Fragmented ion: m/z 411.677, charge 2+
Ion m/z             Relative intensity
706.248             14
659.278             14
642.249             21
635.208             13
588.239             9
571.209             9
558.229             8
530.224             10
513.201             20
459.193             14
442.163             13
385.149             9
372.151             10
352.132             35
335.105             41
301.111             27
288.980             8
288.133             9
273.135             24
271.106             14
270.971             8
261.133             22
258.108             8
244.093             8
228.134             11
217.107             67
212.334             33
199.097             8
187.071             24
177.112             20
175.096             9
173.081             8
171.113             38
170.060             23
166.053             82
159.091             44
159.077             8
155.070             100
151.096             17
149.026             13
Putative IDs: {"VAGENWM[+15.9949]": "probable, 95%"}
Monoisotopic mass: 821.3378 Da; Explained intensity: 33%; Bonds covered: 4 of 6; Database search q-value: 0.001; Species: Chlamydomonas reinhardtii; Precursor neutral mass: 821.339 Da; Stretches of unproven order: V1-A2, E4-N5
Peak annotations:
- 166.053: y_1
- 159.091: imm(W)
- 171.113: b_2
- 352.132: y_2
- 706.248: y_6-NH3
- 659.278: y_6-CH4SO
- 635.208: y_5-NH3
- 228.134: b_3
- 372.151: int. AGEN
- 288.133: y_2-CH4SO
- 588.239: y_5-CH4SO
- 258.108: int. AGE

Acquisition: The sample was sourced from Chlamydomonas reinhardtii. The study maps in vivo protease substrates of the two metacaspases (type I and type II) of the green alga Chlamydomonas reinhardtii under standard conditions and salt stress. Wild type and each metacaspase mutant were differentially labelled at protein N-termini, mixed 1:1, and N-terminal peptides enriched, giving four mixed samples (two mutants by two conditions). Conditions of this sample: material: cells; extract: N-terminal peptides enriched by strong cation exchange; mix: wild type (light label) and metacaspase mutant (heavy label). The protein sample was treated with trypsin for digestion. The mass spectrometer used was Q Exactive HF, with HCD as the fragmentation method.